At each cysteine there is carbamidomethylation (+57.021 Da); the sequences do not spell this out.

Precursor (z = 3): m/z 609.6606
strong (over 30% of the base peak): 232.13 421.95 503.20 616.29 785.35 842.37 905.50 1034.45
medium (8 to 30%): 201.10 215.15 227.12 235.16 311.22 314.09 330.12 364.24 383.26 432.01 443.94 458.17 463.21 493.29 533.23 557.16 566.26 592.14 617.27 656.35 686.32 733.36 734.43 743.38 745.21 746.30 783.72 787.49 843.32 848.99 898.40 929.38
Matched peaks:
* 432.01 = y3
* 503.20 = y4
* 616.29 = y5
* 745.21 = y6
* 842.37 = y7
* 421.95 = y7^2
* 929.38 = y8
* 311.22 = b3
* 557.16 = b5
* 656.35 = b6
* 785.35 = b7
* 898.40 = b8
* 493.29 = b9^2
* 617.27 = y5 13C
* 746.30 = y6 13C
* 843.32 = y7 13C
Best match: VPNVFVEISPELAQER
Estimated probability: 99%
Elemental formula: C82H131N21O26
Calculated monoisotopic mass: 1825.9574 Da
Bond coverage: 10 of 15
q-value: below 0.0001
Source protein: Putative formate dehydrogenase YrhE (yrhE, Q795Y4)
Protein's organism: Bacillus subtilis
Residues the ladder does not order: V1-N3, V4-F5, Q14-R16

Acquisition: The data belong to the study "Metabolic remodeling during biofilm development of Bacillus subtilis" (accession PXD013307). Species of origin: Bacillus subtilis subsp. subtilis NCIB 3610 = ATCC 6051 = DSM 10. Recorded for this sample: strain: NCIB 3610; material: pellicle biofilm cells; time: 28 h. enzyme=trypsin. These are HCD spectra. Fragments were measured at unit resolution, so match them within 0.5 m/z.